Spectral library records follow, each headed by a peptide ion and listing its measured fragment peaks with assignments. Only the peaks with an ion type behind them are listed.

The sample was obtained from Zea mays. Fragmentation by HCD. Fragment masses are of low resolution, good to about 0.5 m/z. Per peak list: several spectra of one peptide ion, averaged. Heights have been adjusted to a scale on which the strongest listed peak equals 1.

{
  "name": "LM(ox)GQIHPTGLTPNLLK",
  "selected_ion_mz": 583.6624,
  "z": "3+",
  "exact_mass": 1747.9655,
  "ms2": [[147.1, 0.329, "y1"], [260.2, 0.212, "y2"], [446.3, 0.148, "b4"], [527.5, 0.269, "y10++"], [596.2, 0.242, "y11++"], [685.5, 0.167, "y6"], [696.5, 0.144, "b6"], [745.2, 0.881, "y14++"], [818.8, 0.572, "y15++"], [855.6, 0.285, "y8"], [956.7, 0.273, "y9"], [957.6, 0.120, "y9 isotope"], [1053.7, 1.000, "y10"], [1054.7, 0.525, "y10 isotope"]]
}
Confidence: 0.99

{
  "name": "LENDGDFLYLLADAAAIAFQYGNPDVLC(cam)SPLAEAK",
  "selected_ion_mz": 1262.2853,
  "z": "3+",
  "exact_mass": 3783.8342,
  "ms2": [[120.2, 0.357, "imm(F)"], [136.1, 0.242, "imm(Y)"], [218.1, 0.281, "y2"], [243.2, 0.305, "b2"], [347.2, 0.305, "y3"], [400.2, 0.204, "y4-H2O"], [418.2, 0.324, "y4"], [529.2, 0.229, "b5"], [626.2, 0.285, "b6-H2O"], [628.4, 0.806, "y6"], [629.3, 0.369, "y6 isotope"], [644.2, 0.257, "b6"], [647.5, 0.379, "b11++"], [650.4, 0.416, "y12++"], [715.3, 0.514, "y7"], [875.5, 0.587, "y8"], [876.4, 0.348, "y8 isotope"], [887.3, 0.235, "b8-NH3"], [904.3, 0.270, "b8"], [988.5, 0.635, "y9"], [1050.5, 0.295, "b9-NH3"], [1067.4, 0.318, "b9"], [1087.5, 0.242, "y10"], [1180.5, 0.315, "b10"], [1299.6, 1.000, "y12"], [1300.6, 0.909, "y12 isotope"], [1413.7, 0.217, "y13"], [1470.8, 0.358, "y14"], [1471.8, 0.278, "y14 isotope"], [1633.9, 0.260, "y15"]]
}
Confidence: 0.99